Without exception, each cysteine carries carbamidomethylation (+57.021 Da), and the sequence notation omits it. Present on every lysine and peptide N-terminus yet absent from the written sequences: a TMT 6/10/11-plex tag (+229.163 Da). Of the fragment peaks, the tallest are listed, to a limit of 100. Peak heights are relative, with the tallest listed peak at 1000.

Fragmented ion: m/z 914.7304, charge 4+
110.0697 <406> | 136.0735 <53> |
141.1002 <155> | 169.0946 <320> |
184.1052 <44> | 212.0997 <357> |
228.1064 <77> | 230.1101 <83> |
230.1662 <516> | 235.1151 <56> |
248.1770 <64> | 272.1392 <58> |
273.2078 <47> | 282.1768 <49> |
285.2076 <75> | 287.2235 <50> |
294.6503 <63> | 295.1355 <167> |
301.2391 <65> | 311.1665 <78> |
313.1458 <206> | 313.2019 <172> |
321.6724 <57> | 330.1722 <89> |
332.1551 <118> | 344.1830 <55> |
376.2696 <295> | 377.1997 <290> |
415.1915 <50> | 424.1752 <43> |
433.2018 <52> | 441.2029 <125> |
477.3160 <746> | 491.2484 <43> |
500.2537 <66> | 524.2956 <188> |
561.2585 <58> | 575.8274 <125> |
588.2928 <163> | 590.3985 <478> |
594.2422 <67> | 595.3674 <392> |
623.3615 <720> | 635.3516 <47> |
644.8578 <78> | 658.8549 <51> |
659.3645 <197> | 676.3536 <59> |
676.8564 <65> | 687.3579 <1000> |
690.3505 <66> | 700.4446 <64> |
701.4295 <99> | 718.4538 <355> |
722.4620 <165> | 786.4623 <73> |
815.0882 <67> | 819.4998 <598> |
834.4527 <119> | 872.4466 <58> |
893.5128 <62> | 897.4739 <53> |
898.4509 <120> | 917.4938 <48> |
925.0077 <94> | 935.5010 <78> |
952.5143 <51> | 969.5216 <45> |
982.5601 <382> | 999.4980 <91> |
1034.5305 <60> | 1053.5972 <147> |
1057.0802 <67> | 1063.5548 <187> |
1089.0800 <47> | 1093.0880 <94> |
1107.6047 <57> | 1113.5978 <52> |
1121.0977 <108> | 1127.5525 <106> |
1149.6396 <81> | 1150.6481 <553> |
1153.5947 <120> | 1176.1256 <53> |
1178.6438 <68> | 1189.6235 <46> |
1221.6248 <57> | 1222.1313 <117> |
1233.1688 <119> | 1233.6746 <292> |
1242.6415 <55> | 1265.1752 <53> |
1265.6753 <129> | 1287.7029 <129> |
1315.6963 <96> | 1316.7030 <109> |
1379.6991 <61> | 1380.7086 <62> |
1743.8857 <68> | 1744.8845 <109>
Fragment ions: [(376.2696, "y1"), (477.3160, "y2"), (590.3985, "y3"), (718.4538, "y4"), (819.4998, "y5"), (982.5601, "y6"), (1053.5972, "y7"), (1150.6481, "y8"), (575.8274, "y8(2+)"), (1287.7029, "y9"), (1743.8857, "y13"), (872.4466, "y13(2+)"), (1265.1752, "y18(2+)"), (377.1997, "b1"), (588.2928, "b3"), (687.3579, "b4"), (898.4509, "b6"), (999.4980, "b7"), (1127.5525, "b8"), (700.4446, "y4-H2O"), (701.4295, "y4-NH3"), (635.3516, "y9-H2O(2+)"), (1233.1688, "y18-CH4SO(2+)"), (524.2956, "b3-CH4SO"), (623.3615, "b4-CH4SO"), (834.4527, "b6-CH4SO"), (935.5010, "b7-CH4SO"), (1063.5548, "b8-CH4SO"), (659.3645, "a4"), (141.1002, "PA-CO internal"), (169.0946, "PA internal"), (184.1052, "PN-CO internal"), (212.0997, "PN internal"), (230.1101, "TQ internal"), (235.1151, "HP internal"), (282.1768, "PAI internal"), (295.1355, "PNT-H2O internal"), (311.1665, "PNV internal"), (313.1458, "PNT internal"), (332.1551, "PAY internal"), (433.2018, "PAYT internal"), (441.2029, "PNTQ internal"), (561.2585, "PAYTQ internal"), (594.2422, "PTEEH internal"), (786.4623, "PAIM[Oxidation]K internal"), (110.0697, "H immonium"), (136.0735, "Y immonium"), (230.1662, "tag ion"), (1233.6746, "y18-CH4SO(2+) iso1"), (1265.6753, "y18(2+) iso1"), (1744.8845, "y13 iso1")]
Best match: M[Oxidation]PNVPNTQPAIM[Oxidation]KPTEEHPAYTQITK
Match confidence: 99%
Theoretical neutral mass: 3654.9358 Da
Bonds covered: 16 of 25
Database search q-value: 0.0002
Source protein: Secretory carrier-associated membrane protein 1 (Scamp1, Q8K021)
Position in protein: 53-78
Precursor neutral mass: 3654.892 Da
Residues whose order the peaks leave open: P2-N3, P5-N6, P9-K13, P14-E17

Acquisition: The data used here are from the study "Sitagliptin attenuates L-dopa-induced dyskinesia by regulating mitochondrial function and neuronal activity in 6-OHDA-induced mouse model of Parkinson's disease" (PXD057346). The biological source of the sample is Mus musculus. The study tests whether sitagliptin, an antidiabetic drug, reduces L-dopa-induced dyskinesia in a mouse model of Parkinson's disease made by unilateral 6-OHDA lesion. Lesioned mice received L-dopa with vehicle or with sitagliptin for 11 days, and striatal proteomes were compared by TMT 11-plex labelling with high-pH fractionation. Digestion protease: trypsin. Instrument: Orbitrap Exploris 240, HCD.